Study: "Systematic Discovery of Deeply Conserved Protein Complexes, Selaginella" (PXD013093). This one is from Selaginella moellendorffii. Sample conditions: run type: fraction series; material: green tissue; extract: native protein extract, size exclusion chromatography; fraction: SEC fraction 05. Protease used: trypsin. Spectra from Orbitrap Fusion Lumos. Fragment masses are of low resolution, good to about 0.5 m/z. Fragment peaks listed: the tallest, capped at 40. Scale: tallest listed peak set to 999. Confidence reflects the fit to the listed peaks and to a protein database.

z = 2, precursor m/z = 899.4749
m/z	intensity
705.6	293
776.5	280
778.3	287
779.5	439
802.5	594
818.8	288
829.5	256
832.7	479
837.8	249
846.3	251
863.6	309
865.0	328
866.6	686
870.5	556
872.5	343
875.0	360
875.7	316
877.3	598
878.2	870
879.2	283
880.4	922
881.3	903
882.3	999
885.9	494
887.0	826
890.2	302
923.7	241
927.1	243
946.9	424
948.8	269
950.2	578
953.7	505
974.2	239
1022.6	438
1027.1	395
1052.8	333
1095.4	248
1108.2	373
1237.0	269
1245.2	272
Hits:
1. M[Oxidation]LSTITLVM[Oxidation]APLFLES (fairly high)
Modifications: oxidation on M1 and oxidation on M9; Intensity explained: 9%; Cleavages seen: 3 of 15; Residues the ladder does not order: M1-L7, M9-A10, P11-S16
Labelled peaks: 705.6 (y6), 923.7 (y8), 1022.6 (y9), 875.7 (b8), 776.5 (y7 or b7)